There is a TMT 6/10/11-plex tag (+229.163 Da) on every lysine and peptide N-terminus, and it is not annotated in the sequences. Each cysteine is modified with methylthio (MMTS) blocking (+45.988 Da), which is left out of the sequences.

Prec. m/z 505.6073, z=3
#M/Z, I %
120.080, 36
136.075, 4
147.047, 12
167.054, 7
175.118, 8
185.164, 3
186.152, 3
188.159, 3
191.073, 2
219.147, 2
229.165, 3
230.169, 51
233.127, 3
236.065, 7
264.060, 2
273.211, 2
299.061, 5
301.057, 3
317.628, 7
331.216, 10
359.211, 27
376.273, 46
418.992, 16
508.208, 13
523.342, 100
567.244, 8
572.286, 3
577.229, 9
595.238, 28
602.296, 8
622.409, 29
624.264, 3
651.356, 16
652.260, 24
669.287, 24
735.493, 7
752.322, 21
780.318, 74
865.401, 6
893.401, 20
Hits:
1. ECSGQLVFK - 99%
Modified residues: only the fixed ones
Molecular formula: C61[13C]8H113N13[15N]2O18S2
Intensity explained: 78%
Observed mass: 1513.800 Da
Residues whose order the peaks leave open: none
Ions assigned:
- y2, 523.342
- b5, 780.318
- whole tag, 230.169
- y1, 376.273
- immonium F, 120.080
- y3, 622.409
- b3, 595.238
- b1, 359.211
- b4, 652.260
- a5, 752.322
- b6, 893.401
- b2, 508.208
- a1, 331.216
- b3-18, 577.229
- a3, 567.244
- y4, 735.493
- a6, 865.401
- a4, 624.264

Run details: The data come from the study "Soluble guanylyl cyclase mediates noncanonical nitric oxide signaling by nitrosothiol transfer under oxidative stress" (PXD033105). Organisms in this study: Mus musculus and Rattus norvegicus. The peptides come from proteins digested with trypsin. Mass spectrometer used: Q Exactive HF.